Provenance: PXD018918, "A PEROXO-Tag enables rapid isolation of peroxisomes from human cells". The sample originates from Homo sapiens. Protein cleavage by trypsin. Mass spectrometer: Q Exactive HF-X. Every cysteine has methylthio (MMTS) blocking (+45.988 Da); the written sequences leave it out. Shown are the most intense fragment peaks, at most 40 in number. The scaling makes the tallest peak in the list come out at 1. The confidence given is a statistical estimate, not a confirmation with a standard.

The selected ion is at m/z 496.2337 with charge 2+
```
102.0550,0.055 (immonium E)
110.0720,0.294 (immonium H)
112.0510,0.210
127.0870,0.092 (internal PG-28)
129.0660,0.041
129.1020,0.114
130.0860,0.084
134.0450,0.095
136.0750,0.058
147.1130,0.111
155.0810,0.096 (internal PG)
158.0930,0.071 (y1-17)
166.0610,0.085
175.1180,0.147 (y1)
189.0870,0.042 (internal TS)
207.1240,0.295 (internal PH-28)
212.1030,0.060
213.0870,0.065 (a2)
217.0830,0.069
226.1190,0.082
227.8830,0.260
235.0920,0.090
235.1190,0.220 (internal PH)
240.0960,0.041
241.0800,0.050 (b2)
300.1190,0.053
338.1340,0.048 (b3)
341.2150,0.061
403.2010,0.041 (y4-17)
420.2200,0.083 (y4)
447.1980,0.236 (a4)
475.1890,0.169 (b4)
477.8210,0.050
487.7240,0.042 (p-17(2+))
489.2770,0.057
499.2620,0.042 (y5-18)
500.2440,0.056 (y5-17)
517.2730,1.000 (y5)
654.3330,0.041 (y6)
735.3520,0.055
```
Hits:
- (pyro)-QEPHPGTSR - firm, 99%
Chemical formula: C41H62N14O15; Calculated monoisotopic mass: 990.4519 Da; Mass error: +0.9 ppm; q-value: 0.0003; From protein: Ribonucleases P/MRP protein subunit POP1 (POP1, Q99575); Precursor neutral mass: 990.453 Da; Order not fixed by the main ion series: Q1-E2, G6-S8